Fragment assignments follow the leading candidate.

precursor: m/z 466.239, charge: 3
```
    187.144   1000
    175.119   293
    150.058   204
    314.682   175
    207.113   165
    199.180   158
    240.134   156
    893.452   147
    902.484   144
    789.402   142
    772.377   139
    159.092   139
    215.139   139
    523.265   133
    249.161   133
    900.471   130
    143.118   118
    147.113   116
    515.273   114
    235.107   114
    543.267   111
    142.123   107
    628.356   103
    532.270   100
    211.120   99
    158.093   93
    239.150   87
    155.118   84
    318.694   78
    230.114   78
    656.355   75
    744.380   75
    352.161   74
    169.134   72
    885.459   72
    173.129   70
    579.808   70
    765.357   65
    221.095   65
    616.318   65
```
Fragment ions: 150.058 = y_1 | 159.092 = immonium W | 221.095 = y_2 | 579.808 = b_9-H2O^2+ | 628.356 = a_5 | 656.355 = b_5 | 885.459 = b_7
ID: IAREWTQKYAM - fairly confident, 90%
Molecular formula: C63H97N17O17S
Theoretical neutral mass: 1395.6969 Da
Share of listed intensity explained: 13%
Backbone bonds with an ion: 4 of 10
From protein: Ubiquitin conjugating enzyme E2 D2 (UBE2D2, A0A9L0RUS9)
Location: 179-189
Neutral mass: 1395.695 Da

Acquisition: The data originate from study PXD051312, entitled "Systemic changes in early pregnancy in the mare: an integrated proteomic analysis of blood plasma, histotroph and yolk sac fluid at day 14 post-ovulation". The sample was sourced from Equus caballus. Proteolytic enzyme: trypsin. Note that fragmentation was by HCD.